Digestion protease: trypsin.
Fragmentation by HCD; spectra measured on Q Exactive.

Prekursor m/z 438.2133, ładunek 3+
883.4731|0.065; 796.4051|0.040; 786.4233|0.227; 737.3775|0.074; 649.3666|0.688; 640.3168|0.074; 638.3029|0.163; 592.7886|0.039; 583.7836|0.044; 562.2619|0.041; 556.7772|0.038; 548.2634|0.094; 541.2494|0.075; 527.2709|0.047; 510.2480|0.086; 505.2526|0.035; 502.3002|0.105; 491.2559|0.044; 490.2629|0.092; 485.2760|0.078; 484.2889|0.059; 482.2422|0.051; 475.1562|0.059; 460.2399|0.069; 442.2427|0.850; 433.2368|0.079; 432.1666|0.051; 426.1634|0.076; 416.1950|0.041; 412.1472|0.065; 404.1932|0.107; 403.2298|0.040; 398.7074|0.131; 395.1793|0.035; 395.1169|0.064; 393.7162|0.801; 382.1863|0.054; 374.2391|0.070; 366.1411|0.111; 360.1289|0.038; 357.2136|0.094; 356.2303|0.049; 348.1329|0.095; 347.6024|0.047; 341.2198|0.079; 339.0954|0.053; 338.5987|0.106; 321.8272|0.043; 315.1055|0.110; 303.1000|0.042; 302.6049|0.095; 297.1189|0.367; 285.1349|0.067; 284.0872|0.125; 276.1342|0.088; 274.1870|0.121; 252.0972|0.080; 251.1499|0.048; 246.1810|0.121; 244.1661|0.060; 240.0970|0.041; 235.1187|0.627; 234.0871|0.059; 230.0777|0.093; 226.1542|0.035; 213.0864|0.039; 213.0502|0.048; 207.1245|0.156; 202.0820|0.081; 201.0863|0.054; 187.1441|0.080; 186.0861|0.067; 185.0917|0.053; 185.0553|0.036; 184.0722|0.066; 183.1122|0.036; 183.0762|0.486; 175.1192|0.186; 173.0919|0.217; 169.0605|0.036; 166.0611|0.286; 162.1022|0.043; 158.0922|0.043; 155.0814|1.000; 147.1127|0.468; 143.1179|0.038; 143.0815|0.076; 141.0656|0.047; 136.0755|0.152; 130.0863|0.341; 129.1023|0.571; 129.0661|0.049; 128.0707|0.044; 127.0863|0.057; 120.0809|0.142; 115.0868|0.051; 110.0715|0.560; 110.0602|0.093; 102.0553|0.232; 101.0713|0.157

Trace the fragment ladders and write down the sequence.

The precursor, m/z 438.2133 with charge state 3+, has neutral mass 1311.618 Da.

y series, C-terminal residue first, counted from water plus a proton (19.018):
y1 147.1127: +128.0949 = K
y2 246.1810: +99.0683 = V
y3 374.2391: +128.0581 = Q
y4 502.3002: +128.0611 = Q
y5 649.3666: +147.0664 = F
y6 786.4233: +137.0567 = H
y7 883.4731: +97.0498 = P
From the last y ion up to MH+: 429.15 = residues left unassigned

These singly charged ions give only part of the sequence: [429.15]PHFQQVK.

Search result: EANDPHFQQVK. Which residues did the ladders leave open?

- EAND: calculated 429.150, observed 429.15
Peptide mass: 1311.621 Da (calculated).

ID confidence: 99%
Peak annotations: 101.0713 (imm Q) | 102.0553 (a1) | 110.0715 (imm H) | 120.0809 (imm F) | 129.1023 (y1-H2O) | 130.0863 (y1-NH3) | 147.1127 (y1) | 158.0922 (internal AN-CO) | 173.0919 (a2) | 183.0762 (b2-H2O) | 185.0917 (internal DP-CO) | 186.0861 (internal AN) | 201.0863 (b2) | 202.0820 (internal ND-CO) | 207.1245 (internal PH-CO) | 213.0864 (internal DP) | 230.0777 (internal ND) | 235.1187 (internal PH) | 246.1810 (y2) | 276.1342 (internal FQ) | 285.1349 (internal HF) | 297.1189 (b3-H2O) | 356.2303 (y3-H2O) | 357.2136 (y3-NH3) | 374.2391 (y3) | 382.1863 (internal PHF) | 393.7162 (y6++) | 404.1932 (internal FQQ) | 412.1472 (b4-H2O) | 442.2427 (y7++) | 484.2889 (y4-H2O) | 485.2760 (y4-NH3) | 502.3002 (y4) | 510.2480 (internal PHFQ) | 541.2494 (internal HFQQ) | 548.2634 (y9-NH3++) | 556.7772 (y9++) | 583.7836 (y10-NH3++) | 638.3029 (internal PHFQQ) | 649.3666 (y5) | 737.3775 (internal PHFQQV) | 786.4233 (y6) | 883.4731 (y7)